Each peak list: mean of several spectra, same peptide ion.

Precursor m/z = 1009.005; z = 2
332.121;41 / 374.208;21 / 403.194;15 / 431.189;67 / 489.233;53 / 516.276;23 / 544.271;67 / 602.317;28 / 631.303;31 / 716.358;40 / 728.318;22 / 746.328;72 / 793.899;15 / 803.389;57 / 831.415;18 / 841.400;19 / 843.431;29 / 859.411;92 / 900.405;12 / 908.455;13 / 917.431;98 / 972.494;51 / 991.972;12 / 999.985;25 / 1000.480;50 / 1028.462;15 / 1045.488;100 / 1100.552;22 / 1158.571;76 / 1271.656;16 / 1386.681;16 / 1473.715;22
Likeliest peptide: AMEVLSDILQNSNLDQAR (prob. 99%)
Modified residues: none
Cleavages seen: 13 of 17
Order taken from the database: A1-E3, Q16-R18
Assigned peaks: 1045.488 -> y9, 917.431 -> y8, 859.411 -> b8, 1158.571 -> y10, 746.328 -> b7, 431.189 -> b4, 544.271 -> b5, 803.389 -> y7, 489.233 -> y4, 972.494 -> b9, 1000.480 -> p-NH3²⁺, 332.121 -> b3, 716.358 -> y6, 631.303 -> b6, 843.431 -> y15²⁺, 602.317 -> y5, 999.985 -> p-H2O²⁺, 516.276 -> a5, 1473.715 -> y13, 1100.552 -> b10, 728.318 -> b7-H2O, 374.208 -> y3, 841.400 -> b8-H2O, 831.415 -> a8, 1386.681 -> y12, 1271.656 -> y11, 793.899 -> y14²⁺, 403.194 -> a4, 1028.462 -> y9-NH3, 900.405 -> y8-NH3

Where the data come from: Origin (species): Zea mays. The peptide ions were fragmented by CID.